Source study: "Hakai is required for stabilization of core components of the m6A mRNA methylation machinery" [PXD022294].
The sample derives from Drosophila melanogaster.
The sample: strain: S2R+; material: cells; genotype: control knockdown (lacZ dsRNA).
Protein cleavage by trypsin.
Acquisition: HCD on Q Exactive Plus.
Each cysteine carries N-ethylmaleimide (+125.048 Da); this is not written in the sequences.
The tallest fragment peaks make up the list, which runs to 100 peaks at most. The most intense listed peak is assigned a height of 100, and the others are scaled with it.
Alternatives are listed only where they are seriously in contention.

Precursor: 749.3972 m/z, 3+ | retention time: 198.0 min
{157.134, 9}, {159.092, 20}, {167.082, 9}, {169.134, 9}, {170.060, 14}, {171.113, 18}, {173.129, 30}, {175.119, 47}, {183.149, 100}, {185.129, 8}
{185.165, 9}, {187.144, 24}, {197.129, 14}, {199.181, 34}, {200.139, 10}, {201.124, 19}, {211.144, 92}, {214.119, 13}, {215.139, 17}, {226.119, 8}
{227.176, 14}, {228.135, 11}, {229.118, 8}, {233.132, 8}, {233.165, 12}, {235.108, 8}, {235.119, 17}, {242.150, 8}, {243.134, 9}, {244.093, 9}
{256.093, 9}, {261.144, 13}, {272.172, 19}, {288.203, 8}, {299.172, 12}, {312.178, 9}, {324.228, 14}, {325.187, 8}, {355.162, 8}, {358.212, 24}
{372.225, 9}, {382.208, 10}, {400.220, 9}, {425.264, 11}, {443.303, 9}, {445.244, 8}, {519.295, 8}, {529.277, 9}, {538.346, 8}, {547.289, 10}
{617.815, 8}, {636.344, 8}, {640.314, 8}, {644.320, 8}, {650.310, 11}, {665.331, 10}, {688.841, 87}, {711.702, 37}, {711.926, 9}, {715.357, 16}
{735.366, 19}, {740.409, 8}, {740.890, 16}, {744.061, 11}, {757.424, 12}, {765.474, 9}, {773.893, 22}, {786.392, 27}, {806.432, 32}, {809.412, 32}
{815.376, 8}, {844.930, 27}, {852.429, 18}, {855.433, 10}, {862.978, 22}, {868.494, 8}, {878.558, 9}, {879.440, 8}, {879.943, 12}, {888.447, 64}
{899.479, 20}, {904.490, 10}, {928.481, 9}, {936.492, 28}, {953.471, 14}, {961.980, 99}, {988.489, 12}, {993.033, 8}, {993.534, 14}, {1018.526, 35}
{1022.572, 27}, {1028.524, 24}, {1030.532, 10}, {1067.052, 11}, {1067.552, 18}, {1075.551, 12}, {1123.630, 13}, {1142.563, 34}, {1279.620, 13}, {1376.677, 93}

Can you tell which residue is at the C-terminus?
R (arginine).

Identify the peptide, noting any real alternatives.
{"IPIFSAAGLPHNEIAAQICR": "99%"}

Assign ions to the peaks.
175.119 y1; 644.320 y4; 715.357 y5; 786.392 y6; 899.479 y7; 1028.524 y8; 1142.563 y9; 1279.620 y10; 640.314 y10^2+; 1376.677 y11; 688.841 y11^2+; 773.893 y13^2+; 809.412 y14^2+; 844.930 y15^2+; 888.447 y16^2+; 961.980 y17^2+; 1018.526 y18^2+; 1067.052 y19^2+; 711.702 y19^3+; 211.144 b2; 324.228 b3; 757.424 b8; 879.440 y16-H2O^2+; 953.471 y17-NH3^2+; 183.149 a2; 157.134 IA-CO internal; 171.113 GL internal; 185.129 IA internal; 215.139 EI-CO internal; 235.108 FS internal; 235.119 PH internal; 242.150 QI internal; 243.134 EI internal; 244.093 NE internal; 358.212 PIF internal; 445.244 PIFS internal; 879.943 y16-H2O^2+ isotope; 1067.552 y19^2+ isotope